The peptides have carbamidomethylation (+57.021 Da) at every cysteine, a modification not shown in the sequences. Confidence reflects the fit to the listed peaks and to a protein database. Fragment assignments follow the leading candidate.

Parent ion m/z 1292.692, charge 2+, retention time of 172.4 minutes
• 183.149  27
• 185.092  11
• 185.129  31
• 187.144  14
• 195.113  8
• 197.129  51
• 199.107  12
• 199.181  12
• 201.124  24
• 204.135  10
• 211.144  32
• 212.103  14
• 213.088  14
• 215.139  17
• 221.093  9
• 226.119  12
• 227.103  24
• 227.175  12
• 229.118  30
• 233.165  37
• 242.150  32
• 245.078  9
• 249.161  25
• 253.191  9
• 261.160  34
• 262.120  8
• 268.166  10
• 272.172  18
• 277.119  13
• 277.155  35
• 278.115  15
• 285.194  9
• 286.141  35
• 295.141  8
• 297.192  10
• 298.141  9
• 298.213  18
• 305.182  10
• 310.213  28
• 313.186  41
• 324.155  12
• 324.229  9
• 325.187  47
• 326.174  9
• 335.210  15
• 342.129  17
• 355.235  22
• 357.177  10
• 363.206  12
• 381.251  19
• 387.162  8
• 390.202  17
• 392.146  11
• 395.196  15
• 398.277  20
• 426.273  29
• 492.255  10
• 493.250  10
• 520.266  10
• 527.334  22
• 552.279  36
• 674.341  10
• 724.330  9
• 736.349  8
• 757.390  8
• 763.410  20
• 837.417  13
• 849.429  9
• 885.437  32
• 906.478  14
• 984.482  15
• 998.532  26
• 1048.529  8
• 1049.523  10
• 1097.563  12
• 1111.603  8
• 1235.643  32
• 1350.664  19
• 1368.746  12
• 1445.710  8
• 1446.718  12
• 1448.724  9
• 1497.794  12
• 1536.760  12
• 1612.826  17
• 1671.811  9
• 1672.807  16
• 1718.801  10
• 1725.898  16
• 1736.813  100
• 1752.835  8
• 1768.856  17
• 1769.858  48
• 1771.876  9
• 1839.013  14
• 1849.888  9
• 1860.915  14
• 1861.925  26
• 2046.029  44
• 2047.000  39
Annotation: y_8 (906.478), y_11 +SLE (1235.643), y_12 +D (1350.664), y_16 (1736.813), y_17 +I (1849.888), y_19 +PV (2046.029), b_2 +IA (185.129), b_3 +L (298.213), y_16-18 (1718.801)
Peptide: IALLGAPVIPSSDDSLEQFLQSAGR
Estimated probability: 90%
PTMs: none; Backbone bonds with an ion: 8 of 24; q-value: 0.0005; Source protein: Flagellar associated protein (CHLRE_12g536600v5, A0A2K3D574); Protein positions: 38-62; Protein's organism: Chlamydomonas reinhardtii; Precursor neutral mass: 2583.369 Da; Order not fixed by the main ion series: I1-A2, L4-A6, P7-V8, P10-D13, S15-E17, Q18-R25

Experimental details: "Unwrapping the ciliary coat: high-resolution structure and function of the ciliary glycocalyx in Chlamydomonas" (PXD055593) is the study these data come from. Sample source (organism): Chlamydomonas reinhardtii. Experimental condition: strain: M32; genotype: wild type; material: isolated cilia. Protein digestion was performed with trypsin. Instrument = Q Exactive HF; fragmentation = HCD.